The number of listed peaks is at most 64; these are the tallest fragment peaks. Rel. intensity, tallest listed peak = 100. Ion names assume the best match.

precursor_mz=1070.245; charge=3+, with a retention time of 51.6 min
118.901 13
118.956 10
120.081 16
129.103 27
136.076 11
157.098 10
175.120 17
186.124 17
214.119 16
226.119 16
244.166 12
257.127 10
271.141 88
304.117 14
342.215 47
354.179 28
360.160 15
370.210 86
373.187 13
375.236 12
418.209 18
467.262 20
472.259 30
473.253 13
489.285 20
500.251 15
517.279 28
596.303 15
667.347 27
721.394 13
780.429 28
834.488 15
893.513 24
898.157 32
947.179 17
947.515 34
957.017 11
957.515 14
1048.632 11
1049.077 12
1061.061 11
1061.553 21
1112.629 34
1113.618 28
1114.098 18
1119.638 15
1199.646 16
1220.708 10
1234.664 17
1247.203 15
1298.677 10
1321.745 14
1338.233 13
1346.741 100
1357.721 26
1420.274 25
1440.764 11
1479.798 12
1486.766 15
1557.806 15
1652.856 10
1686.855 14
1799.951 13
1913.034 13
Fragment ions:
mz,ion
175.12,y1+
375.24,y3+
1112.63,y9+
1199.65,y10+
1357.72,y12+
1486.77,y13+
1557.81,y14+
1686.86,y15+
1799.95,y16+
1913.03,y17+
957.02,y17++
1049.08,y19++
1346.74,y24++
1420.27,y25++
157.10,b2+
271.14,b3+
370.21,b4+
517.28,b5+
500.25,b5-NH3+
129.10,a2+
342.22,a4+
489.29,a5+
186.12,internal VN-CO
214.12,internal VN
226.12,internal PQ
257.13,internal QQ
354.18,internal PQQ
373.19,internal FPQ
467.26,internal PQQI
472.26,internal VFPQ
596.30,internal PQQIE
667.35,internal PQQIEA
120.08,imm F
136.08,imm Y
957.52,y17++ isotope
Matches:
1. GVNVFPQQIEAIIIEAEGTSPHYQIVVTR	99%
PTMs: none
Share of listed intensity explained: 65%
Backbone bonds with an ion: 15 of 28
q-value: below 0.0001
Source protein: Phenylacetate-coenzyme A ligase (paaK-2, Q72BM0)
Protein's organism: Nitratidesulfovibrio vulgaris
Stretches of unproven order: G1-V2, P6-E10, A11-I12, G18-T19, P21-V26, V27-T28

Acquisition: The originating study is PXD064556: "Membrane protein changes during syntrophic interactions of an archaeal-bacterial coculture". Species listed for the study: Nitratidesulfovibrio vulgaris str. Hildenborough and Methanococcus maripaludis S2. Sample details: material: whole cells; medium: CCMA medium, anaerobic, 37 °C; time: stationary phase. Protein cleavage by trypsin. These are HCD spectra acquired on Orbitrap Exploris 480.